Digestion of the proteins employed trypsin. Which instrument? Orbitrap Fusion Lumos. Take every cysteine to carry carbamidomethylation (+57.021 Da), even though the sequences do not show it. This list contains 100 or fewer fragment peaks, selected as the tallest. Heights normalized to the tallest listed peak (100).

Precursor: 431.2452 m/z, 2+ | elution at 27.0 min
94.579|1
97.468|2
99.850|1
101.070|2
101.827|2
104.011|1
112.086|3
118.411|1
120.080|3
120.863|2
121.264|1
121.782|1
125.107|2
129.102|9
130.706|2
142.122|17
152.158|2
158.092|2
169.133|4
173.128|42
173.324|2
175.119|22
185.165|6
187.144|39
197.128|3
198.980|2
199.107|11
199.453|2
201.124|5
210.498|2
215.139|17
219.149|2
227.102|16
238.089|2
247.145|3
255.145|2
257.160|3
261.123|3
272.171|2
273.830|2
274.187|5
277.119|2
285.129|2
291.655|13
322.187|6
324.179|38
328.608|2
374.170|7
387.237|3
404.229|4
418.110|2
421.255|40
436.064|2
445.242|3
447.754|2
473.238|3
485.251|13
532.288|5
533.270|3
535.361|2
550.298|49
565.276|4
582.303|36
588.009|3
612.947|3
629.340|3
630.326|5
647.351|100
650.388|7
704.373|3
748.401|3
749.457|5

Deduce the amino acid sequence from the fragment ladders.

The 2+ precursor ion, m/z 431.2452, has neutral mass 860.476 Da.

Here is the y series, read from the C-terminus and starting from water plus a proton (19.018):
y1 175.119: +156.101 = R
y2 274.187: +99.068 = V
y3 421.255: +147.068 = F
y4 550.298: +129.043 = E
y5 647.351: +97.053 = P
y6 748.401: +101.050 = T
Going from the last y ion to the whole peptide (MH+): 113.08 = L/I

The match is the peptide ITPEFVR. Its calculated mass is 860.476 Da. The masses do not tell L from I, so that choice is not read from the ladders.

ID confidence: confident
Peak labels: {"y(5)": 647.351, "y(4)": 550.298, "y(3)": 421.255, "a(2)": 187.144, "y(5)++": 324.179, "y(1)": 175.119, "b(2)": 215.139, "int. PE": 227.102, "int. TP": 199.107, "int. PEF": 374.170, "y(4)-H2O": 532.288, "y(2)": 274.187, "y(5)-NH3": 630.326, "y(3)-NH3": 404.229, "y(6)": 748.401, "int. FV": 247.145, "y(5)-H2O": 629.340, "y(2)-NH3": 257.160, "immonium F": 120.080, "y(4)-NH3": 533.270, "int. PEFV": 473.238, "b(2)-H2O": 197.128, "immonium R-NH3": 112.086, "int. FV-CO": 219.149, "int. EF": 277.119, "y(1)-NH3": 158.092}